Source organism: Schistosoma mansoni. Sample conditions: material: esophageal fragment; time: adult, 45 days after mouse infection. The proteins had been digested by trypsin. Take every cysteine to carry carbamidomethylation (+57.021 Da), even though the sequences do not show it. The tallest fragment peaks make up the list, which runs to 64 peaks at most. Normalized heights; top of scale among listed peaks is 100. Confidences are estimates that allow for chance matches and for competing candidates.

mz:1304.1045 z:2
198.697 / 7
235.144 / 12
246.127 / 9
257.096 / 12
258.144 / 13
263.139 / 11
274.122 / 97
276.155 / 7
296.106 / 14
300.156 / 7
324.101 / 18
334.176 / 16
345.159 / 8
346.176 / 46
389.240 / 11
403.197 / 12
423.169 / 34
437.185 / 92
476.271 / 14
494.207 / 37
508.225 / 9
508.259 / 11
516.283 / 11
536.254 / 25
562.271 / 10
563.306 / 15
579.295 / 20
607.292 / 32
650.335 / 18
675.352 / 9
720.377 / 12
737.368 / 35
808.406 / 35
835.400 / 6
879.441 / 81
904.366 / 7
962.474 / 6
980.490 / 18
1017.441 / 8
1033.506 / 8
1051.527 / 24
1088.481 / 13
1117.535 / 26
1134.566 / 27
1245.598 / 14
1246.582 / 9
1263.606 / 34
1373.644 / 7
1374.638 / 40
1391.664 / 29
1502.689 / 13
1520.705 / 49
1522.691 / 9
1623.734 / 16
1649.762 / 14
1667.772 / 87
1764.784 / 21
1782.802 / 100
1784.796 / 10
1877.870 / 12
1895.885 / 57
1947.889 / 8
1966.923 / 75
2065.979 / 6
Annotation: a2 at 246.127; b2 at 274.122; internal ALD at 300.156; internal YVA at 334.176; internal CYV at 423.169; b3 at 437.185; y4 at 476.271; internal CYVA at 494.207; a4 at 508.259; b4 at 536.254; a5 at 579.295; b5 at 607.292; b6 at 720.377; y8 at 808.406; b7 at 835.400; y9 at 879.441; y11 at 1051.527
Possible peptides:
1. LCYVALDFEQEMGTAASSSALEKS: 0.85
Theoretical neutral mass: 2606.1880 Da
Mass error: +2.5 ppm
Measured neutral mass: 2606.194 Da
Cleavage: one end was not made by the enzyme